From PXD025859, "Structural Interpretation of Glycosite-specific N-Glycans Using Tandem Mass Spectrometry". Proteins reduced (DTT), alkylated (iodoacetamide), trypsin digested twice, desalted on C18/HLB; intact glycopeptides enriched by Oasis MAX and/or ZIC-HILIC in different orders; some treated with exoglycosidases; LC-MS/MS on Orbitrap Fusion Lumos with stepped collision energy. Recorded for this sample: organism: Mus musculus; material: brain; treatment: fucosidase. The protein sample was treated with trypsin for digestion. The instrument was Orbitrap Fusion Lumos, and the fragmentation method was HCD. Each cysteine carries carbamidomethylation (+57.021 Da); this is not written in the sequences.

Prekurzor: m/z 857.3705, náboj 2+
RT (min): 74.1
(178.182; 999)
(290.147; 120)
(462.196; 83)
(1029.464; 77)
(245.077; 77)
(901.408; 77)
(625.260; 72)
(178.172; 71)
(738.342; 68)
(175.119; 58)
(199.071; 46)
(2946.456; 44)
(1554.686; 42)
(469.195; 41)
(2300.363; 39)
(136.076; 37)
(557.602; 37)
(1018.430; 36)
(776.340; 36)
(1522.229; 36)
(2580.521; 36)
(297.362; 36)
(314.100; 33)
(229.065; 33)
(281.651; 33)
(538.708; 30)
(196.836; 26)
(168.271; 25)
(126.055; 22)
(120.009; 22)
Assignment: (pyro)-QLDESEQYLYGDDR (0.99)
Theoretical neutral mass: 1712.7166 Da
Mass error: +5.8 ppm
Explained intensity: 26%
Backbone bonds with an ion: 8 of 13
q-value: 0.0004
Labelled peaks:
* 175.12 = y1
* 290.15 = y2
* 462.20 = y4
* 625.26 = y5
* 738.34 = y6
* 901.41 = y7
* 1029.46 = y8
* 469.20 = b4
* 136.08 = imm. Y